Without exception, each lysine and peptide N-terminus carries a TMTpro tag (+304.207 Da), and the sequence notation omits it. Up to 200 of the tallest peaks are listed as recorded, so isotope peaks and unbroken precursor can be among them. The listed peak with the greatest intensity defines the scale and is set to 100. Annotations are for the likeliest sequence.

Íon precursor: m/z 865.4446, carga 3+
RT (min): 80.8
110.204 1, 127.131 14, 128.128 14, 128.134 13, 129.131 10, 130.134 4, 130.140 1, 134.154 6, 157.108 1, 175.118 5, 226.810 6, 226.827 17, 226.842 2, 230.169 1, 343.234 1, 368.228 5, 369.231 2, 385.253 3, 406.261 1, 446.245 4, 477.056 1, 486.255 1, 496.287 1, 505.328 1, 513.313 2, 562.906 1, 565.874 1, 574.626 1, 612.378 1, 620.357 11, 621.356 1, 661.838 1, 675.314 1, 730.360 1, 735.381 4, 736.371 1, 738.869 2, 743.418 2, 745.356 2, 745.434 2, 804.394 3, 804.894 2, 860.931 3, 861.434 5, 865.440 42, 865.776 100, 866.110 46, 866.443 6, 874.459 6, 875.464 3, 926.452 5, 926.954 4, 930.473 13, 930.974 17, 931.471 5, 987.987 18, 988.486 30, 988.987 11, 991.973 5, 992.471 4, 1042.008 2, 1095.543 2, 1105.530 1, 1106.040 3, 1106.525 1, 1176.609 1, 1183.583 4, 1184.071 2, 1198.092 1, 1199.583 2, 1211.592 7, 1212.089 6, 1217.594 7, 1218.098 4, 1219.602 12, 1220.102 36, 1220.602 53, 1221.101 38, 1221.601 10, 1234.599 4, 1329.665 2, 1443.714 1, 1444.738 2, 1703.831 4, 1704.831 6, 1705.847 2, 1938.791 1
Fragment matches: 175.12 is y1, 385.25 is y3, 513.31 is y4, 612.38 is y5, 743.42 is y6, 874.46 is y7, 1329.67 is y12, 1443.71 is y14, 1703.83 is y16, 930.47 is y17^2, 987.99 is y18^2, 406.26 is b1, 505.33 is b2, 620.36 is b3, 735.38 is b4, 446.25 is b5^2, 661.84 is b10^2, 738.87 is b12^2, 804.39 is b13^2, 860.93 is b14^2, 926.45 is b15^2, 991.97 is b16^2, 1105.53 is b18^2, 157.11 is y1-H2O, 368.23 is y3-NH3, 496.29 is y4-NH3, 486.26 is b6-NH3^2, 730.36 is b12-NH3^2, 865.44 is p^3, 127.13 is reporter ion, 128.13 is reporter ion, 128.13 is reporter ion, 129.13 is reporter ion, 130.13 is reporter ion, 130.14 is reporter ion, 134.15 is reporter ion, 369.23 is y3-NH3+i, 621.36 is b3+i, 804.89 is b13^2+i, 861.43 is b14^2+i, 865.78 is p^3+i, 866.11 is p^3+2i, 866.44 is p^3+3i, 875.46 is y7+i, 926.95 is b15^2+i, 930.97 is y17^2+i, 931.47 is y17^2+2i, 988.49 is y18^2+i, 988.99 is y18^2+2i, 992.47 is b16^2+i, 1106.04 is b18^2+i, 1704.83 is y16+i, 1705.85 is y16+2i
Best candidate: TVDDRPYGGGPGMLMMVQPLR [99%]
Mods: only the fixed ones
Elemental formula: C106[13C]7H185N29[15N]2O32S3
Calculated mass: 2593.3140 Da
Mass error: -0.8 ppm
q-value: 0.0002

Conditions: Peptides were generated by digestion with trypsin. MS instrument: Orbitrap Fusion Lumos.